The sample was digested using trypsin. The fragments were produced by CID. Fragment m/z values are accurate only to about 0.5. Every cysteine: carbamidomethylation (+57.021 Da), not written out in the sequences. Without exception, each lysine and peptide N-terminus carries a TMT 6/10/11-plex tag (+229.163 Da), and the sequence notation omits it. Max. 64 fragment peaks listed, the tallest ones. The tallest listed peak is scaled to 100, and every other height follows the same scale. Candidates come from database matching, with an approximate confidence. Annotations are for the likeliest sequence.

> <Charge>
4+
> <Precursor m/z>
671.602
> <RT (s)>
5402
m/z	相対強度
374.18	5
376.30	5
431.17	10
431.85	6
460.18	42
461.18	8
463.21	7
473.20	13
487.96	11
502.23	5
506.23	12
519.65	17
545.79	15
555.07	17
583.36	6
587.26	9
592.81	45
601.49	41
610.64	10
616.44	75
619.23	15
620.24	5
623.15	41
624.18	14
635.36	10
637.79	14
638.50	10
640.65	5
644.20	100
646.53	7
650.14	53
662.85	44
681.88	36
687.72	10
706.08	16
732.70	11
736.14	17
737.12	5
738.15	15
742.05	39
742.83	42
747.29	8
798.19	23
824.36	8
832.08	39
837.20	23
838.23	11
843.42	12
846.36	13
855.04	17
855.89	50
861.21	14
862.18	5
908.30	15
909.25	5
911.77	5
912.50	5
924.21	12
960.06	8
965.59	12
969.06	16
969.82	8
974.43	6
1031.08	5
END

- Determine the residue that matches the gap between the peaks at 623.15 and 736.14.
  They sit 112.99 apart, and that matches leucine or isoleucine (L/I) (residue mass 113.08).

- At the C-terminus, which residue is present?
  Arginine, symbol R.

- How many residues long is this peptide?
  The peptide is 21 residues long.

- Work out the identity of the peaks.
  {"460.18": "y4", "623.15": "y5", "736.14": "y6", "837.20": "y7", "908.30": "y8", "798.19": "y14 2+", "855.89": "y15 2+", "911.77": "y16 2+", "969.06": "y17 2+", "506.23": "b2", "619.23": "b3", "747.29": "b4", "861.21": "b5", "832.08": "b12 2+", "555.07": "b12 3+", "592.81": "b13 3+", "924.21": "b14 2+", "616.44": "b14 3+", "650.14": "b15 3+", "1031.08": "b16 2+", "687.72": "b16 3+", "742.05": "b17 3+", "843.42": "b5-H2O", "965.59": "b15-H2O 2+", "706.08": "b10 2+ or y12 2+", "461.18": "y4 isotope", "620.24": "b3 isotope", "624.18": "y5 isotope", "737.12": "y6 isotope", "838.23": "y7 isotope", "862.18": "b5 isotope", "909.25": "y8 isotope"}

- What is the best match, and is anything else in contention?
  EFLQNLDALHDHLATIYPGMR, confident

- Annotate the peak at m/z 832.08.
  The m/z 832.08 peak is b12 2+, meaning the first 12 residues (EFLQNLDALHDH), charge 2+.

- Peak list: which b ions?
  b2, b3, b4, b5, b12, b13, b14, b15, b16 and b17.

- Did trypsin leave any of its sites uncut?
  Missed sites: 0.

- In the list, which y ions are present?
  y4, y5, y6, y7, y8, y14, y15, y16 and y17.